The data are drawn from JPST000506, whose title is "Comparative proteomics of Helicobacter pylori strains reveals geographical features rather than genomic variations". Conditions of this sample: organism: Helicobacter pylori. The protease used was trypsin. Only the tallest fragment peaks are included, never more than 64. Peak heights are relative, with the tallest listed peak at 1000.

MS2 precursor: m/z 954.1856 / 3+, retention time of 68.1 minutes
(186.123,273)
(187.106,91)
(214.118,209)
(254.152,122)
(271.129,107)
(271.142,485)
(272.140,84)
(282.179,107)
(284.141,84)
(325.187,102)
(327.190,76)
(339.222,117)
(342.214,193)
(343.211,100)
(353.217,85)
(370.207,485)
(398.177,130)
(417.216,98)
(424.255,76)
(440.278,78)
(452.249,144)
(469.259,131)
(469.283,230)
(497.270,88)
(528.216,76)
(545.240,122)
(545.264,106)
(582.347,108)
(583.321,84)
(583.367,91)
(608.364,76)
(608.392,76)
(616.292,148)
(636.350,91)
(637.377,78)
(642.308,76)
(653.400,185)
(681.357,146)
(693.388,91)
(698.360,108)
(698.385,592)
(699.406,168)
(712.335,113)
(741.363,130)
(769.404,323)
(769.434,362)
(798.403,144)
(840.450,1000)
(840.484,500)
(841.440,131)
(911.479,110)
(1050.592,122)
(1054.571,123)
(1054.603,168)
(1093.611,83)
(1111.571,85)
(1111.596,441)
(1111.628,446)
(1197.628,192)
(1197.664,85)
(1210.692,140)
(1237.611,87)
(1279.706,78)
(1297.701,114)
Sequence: (cam)-GVGVVIAPWNFPVGISVGTIAAPLAAGNR [0.75]; alternatively none of these [0.25]
Observed mass: 2859.535 Da
Interpreted peaks: 186.123 is a2, 187.106 is int. SV, 214.118 is b2, 254.152 is int. PVG, 271.142 is b3, 272.140 is y2-NH3, 284.141 is int. PW, 342.214 is a4, 353.217 is int. IAAP, 370.207 is b4, 417.216 is y4, 469.283 is b5, 642.308 is int. PWNFP, 653.400 is b7, 681.357 is y7-NH3, 698.385 is y7, 769.434 is y8, 840.484 is y9, 1050.592 is b10, 1054.603 is y11, 1093.611 is y12-H2O, 1111.628 is y12, 1197.628 is b11, 1210.692 is y13, 1279.706 is y14-H2O, 1297.701 is y14